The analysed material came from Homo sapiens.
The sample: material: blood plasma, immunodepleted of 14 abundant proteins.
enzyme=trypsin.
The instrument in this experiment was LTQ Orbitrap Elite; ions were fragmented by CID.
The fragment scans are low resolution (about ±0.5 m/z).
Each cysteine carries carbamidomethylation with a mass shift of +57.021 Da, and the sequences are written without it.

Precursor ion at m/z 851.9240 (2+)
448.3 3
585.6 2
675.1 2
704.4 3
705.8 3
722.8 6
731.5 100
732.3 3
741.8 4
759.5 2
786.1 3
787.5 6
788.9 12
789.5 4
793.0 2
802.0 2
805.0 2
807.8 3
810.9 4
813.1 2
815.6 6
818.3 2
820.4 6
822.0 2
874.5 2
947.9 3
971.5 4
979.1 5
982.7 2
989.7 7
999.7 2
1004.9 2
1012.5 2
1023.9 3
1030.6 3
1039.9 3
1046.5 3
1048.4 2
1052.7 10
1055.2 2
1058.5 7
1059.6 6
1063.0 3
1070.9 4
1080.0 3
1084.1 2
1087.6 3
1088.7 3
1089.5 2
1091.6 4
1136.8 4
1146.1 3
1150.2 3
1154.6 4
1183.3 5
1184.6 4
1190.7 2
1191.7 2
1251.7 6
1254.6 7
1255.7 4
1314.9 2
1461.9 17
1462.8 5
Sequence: LQPLDFK[Formyl]ENAEQSR, probability 30%; LQPLDFKENAEQS[Formyl]R, probability 5%; something else, probability 65%
The doubt is over which residue is modified.
Ion assignments for the first candidate: 731.5 (y12++), 1461.9 (y12), 989.7 (y8), 1251.7 (y10), 815.6 (y7-H2O), 1462.8 (y12 13C), 1184.6 (b10), 1136.8 (y9), 704.4 (y6), 982.7 (b8-NH3), 999.7 (b8)